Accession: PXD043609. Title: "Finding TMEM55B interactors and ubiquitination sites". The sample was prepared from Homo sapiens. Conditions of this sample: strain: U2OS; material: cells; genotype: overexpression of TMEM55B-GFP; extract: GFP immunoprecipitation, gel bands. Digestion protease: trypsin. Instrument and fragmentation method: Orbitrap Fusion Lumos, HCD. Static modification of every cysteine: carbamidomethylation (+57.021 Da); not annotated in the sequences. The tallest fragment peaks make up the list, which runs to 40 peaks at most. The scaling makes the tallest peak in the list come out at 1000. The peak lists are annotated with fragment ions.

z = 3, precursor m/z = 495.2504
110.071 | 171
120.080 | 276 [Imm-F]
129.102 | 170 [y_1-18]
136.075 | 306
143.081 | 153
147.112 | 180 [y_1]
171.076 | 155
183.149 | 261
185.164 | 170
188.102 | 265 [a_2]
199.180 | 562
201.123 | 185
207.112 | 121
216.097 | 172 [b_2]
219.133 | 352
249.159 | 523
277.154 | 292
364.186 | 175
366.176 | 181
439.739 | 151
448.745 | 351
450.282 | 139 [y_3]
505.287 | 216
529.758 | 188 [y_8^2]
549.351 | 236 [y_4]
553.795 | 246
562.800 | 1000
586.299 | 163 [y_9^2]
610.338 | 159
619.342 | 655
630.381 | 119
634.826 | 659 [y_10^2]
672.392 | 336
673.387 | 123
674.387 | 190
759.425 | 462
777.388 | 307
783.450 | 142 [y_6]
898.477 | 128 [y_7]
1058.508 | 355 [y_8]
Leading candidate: NTPLCDSFVFRK, 99%
PTMs: only the fixed ones; Molecular formula: C66H102N18O19S; Error: +0.3 ppm; Matched intensity: 28%; Bonds covered: 8 of 11; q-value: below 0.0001; From protein: Fatty acid CoA ligase Acsl3 (ACSL3, O95573); Protein positions: 425-436; Taxon: Homo sapiens; Neutral mass: 1482.729 Da; Order not shown by the fragments: N1-T2, S7-F8, F10-R11